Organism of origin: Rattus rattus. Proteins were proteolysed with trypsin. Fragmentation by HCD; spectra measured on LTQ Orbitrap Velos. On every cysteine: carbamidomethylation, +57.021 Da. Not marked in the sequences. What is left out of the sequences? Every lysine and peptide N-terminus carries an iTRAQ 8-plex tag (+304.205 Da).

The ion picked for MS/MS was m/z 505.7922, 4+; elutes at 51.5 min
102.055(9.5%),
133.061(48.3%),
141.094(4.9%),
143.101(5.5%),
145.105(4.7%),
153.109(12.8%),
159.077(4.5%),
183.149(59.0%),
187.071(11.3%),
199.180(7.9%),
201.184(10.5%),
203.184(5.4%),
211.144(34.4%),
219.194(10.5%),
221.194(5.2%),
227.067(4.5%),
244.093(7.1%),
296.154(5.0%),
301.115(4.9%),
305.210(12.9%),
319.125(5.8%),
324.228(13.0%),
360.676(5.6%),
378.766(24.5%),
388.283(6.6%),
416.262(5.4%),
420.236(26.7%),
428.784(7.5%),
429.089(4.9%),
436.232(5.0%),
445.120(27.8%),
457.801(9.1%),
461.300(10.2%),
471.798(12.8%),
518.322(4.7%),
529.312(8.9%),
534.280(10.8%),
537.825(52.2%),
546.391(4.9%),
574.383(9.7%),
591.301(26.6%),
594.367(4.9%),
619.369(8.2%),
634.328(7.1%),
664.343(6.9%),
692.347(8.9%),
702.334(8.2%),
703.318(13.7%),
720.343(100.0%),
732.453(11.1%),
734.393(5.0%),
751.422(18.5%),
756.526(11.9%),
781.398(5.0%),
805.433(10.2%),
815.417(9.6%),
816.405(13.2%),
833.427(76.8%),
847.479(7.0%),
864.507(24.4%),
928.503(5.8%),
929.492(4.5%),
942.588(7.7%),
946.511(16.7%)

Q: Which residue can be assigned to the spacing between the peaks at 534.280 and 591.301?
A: The gap equals 57.021 and corresponds to glycine (G), which has a residue mass of 57.021.

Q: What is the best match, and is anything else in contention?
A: DNGELLPILKGEN
Reliability: secure, 99%

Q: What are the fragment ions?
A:
  102.055 immonium E
  133.061 y1
  159.077 internal-GE-28
  183.149 internal-LP-28
  187.071 internal-GE
  211.144 internal-LP
  244.093 y2-18
  301.115 y3-18
  305.210 cleaved tag
  319.125 y3
  324.228 internal-LLP
  420.236 b1
  529.312 y7-17(2+)
  534.280 b2
  537.825 y7(2+)
  546.391 internal-LK
  591.301 b3
  594.367 y8(2+)
  619.369 internal-KGE
  692.347 a4
  702.334 b4-18
  703.318 b4-17
  720.343 b4
  732.453 internal-LKGE
  734.393 y4-17
  751.422 y4
  756.526 internal-PILK
  805.433 a5
  815.417 b5-18
  816.405 b5-17
  833.427 b5
  847.479 y5-17
  864.507 y5
  928.503 b6-18
  929.492 b6-17
  942.588 internal-PILKGE
  946.511 b6

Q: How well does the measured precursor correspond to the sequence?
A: Expected m/z 505.7938; deviation -3.2 ppm.

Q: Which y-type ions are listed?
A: y1, y3, y4, y5, y7 and y8.